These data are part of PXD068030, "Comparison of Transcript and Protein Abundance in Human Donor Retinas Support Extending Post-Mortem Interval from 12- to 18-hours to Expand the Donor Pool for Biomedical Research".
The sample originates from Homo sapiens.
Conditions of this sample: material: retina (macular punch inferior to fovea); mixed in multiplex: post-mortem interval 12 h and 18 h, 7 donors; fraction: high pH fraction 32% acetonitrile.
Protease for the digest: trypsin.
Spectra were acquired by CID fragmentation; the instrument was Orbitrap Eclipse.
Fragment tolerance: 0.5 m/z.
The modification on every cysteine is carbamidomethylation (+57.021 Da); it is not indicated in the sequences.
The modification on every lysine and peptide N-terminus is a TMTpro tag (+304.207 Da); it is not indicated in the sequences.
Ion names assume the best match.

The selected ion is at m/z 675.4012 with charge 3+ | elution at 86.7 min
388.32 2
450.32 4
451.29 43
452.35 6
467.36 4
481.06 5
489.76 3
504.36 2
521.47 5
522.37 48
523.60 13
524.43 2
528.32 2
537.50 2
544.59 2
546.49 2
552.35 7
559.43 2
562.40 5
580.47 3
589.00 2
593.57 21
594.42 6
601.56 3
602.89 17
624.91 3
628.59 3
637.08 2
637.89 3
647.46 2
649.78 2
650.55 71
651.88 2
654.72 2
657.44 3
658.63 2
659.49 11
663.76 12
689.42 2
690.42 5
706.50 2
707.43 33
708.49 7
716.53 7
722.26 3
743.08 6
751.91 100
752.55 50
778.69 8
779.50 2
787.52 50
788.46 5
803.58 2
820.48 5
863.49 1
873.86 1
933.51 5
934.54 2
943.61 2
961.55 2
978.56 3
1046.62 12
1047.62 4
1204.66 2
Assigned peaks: {"y1": 451.29, "y1+i": 452.35, "y7(2+)": 489.76, "y2": 522.37, "b8(2+)": 552.35, "y9(2+) or b9(2+)": 602.89, "b10-18(2+)": 650.55, "b10(2+)": 659.49, "y4-18": 689.42, "y4-17": 690.42, "y4": 707.43, "y4+i": 708.49, "b11(2+)": 716.53, "b12(2+)": 751.91, "y12(2+)": 752.55, "b13-18(2+)": 778.69, "b13(2+)": 787.52, "b6": 933.51, "b6+i": 934.54, "y7-17": 961.55, "y7": 978.56, "b7": 1046.62, "b7+i": 1047.62}
Sequence: Q(deam)SLGELIGTLNAAK (very strong)
Elemental formula: C77[13C]14H156N18[15N]4O28 | Precursor error: +0.4 ppm | Matched intensity: 77% | Cleavages seen: 8 of 13 | Protein: Triosephosphate isomerase (TPI1, P60174) | Residues: 20-33 | Observed mass: 2023.182 Da | Order not fixed by the main ion series: Q1-S2, L3-L6, T9-L10